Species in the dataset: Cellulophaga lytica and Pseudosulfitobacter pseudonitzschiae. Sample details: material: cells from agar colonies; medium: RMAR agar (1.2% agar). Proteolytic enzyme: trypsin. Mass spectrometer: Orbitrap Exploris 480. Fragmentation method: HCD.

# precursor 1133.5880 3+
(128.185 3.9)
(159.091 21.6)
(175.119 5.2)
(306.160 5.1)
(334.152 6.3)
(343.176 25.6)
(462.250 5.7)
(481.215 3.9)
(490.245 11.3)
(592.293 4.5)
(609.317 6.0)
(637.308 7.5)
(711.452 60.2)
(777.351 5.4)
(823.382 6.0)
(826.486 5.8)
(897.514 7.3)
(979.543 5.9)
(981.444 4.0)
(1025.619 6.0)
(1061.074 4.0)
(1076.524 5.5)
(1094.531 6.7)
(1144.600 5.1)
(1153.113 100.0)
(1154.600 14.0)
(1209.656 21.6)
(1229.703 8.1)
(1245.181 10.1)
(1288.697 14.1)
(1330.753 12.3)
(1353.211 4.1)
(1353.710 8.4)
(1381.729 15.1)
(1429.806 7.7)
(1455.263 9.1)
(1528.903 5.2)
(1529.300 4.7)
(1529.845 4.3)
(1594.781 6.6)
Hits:
#1 GVWFFGESALPSYSVNEVVTGFKADPNILVR | 99%
Modifications: none; Chemical formula: C159H236N38O45; Calculated monoisotopic mass: 3397.7347 Da; Share of listed intensity explained: 88%; Backbone bonds with an ion: 19 of 30; Protein match: Cytochrome c oxidase subunit III (Celly_1884, F0RCL0); Position in protein: 185-215; Measured neutral mass: 3397.742 Da
Ion assignments: y(21)(2+) (1153.113); y(6) (711.452); b(3) (343.176); immonium W (159.091); y(22)(2+) (1209.656); y(26)(2+) (1381.729); y(24)(2+) (1288.697); y(12) (1330.753); b(4) (490.245); y(23)(2+) (1245.181); y(27)(2+) (1455.263); y(25)(2+)+i (1353.710); y(11) (1229.703); y(13) (1429.806); b(5) (637.308); y(8) (897.514); b(10) (1094.531); y(9) (1025.619); b(7) (823.382); a(5) (609.317); y(18)(2+) (979.543); y(7) (826.486); a(4) (462.250); b(10)-18 (1076.524); y(1) (175.119); y(14) (1528.903); y(21)-17(2+) (1144.600); y(25)(2+) (1353.211); b(9) (981.444); y(19)(2+) (1061.074)